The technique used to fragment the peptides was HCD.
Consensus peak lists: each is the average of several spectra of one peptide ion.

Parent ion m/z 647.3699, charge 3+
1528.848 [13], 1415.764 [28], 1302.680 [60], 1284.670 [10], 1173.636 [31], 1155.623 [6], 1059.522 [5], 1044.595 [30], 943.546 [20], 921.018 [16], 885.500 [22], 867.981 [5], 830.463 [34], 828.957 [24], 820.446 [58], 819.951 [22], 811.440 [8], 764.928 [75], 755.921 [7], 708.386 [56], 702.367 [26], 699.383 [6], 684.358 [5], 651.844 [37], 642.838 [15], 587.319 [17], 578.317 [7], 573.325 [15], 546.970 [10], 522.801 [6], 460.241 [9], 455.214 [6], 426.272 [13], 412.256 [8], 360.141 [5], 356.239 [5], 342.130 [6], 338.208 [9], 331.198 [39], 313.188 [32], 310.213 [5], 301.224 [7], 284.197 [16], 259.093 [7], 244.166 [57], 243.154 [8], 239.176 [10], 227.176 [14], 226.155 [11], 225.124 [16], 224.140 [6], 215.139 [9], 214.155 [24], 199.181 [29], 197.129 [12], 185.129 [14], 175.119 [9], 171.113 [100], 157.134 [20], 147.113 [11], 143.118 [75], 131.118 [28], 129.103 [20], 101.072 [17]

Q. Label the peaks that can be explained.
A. 147.113 [y1+ +K] | 244.166 [y2+ +P] | 331.198 [y3+ +S] | 460.241 [y4+ +E] | 573.325 [y5+ +L] | 702.367 [y6+ +E] | 830.463 [y7+ +K] | 943.546 [y8+ +L] | 1044.595 [y9+ +T] | 522.801 [y9++] | 1173.636 [y10+ +E] | 587.319 [y10++] | 1302.680 [y11+ +E] | 651.844 [y11++] | 1415.764 [y12+ +I] | 708.386 [y12++] | 1528.848 [y13+ +L] | 764.928 [y13++] | 828.957 [y14++ +Q] | 885.500 [y15++ +L] | 921.018 [y16++ +A] | 171.113 [b2+ +VA] | 284.197 [b3+ +L] | 412.256 [b4+ +Q] | 129.103 [y1-H2O+] | 226.155 [y2-H2O+] | 313.188 [y3-H2O+] | 684.358 [y6-H2O+] | 1155.623 [y10-H2O+] | 578.317 [y10-H2O++] | 1284.670 [y11-H2O+] | 642.838 [y11-H2O++] | 699.383 [y12-H2O++] | 755.921 [y13-H2O++] | 819.951 [y14-H2O++] | 820.446 [y14-NH3++] | 143.118 [a2+] | 157.134 [internal-AL-CO] | 185.129 [internal-AL] | 197.129 [internal-TL-H2O] | 199.181 [internal-LI-CO] | 215.139 [internal-TL] | 227.176 [internal-LI] | 259.093 [internal-EE] | 342.130 [internal-EET-H2O] | 360.141 [internal-EET] | 426.272 [internal-ALQL] | 101.072 [imm. Q]

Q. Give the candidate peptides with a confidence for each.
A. VALQLIEETLKELESPK
ID confidence: 99%
Other candidates: none

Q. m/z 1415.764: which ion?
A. Peak m/z 1415.764 -> y12+: the last 12 residues (IEETLKELESPK), charge 1+.

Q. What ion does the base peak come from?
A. m/z 171.113, ion b2+, the first 2 residues (VA), charge 1+.

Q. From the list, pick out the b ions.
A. b2, b3 and b4.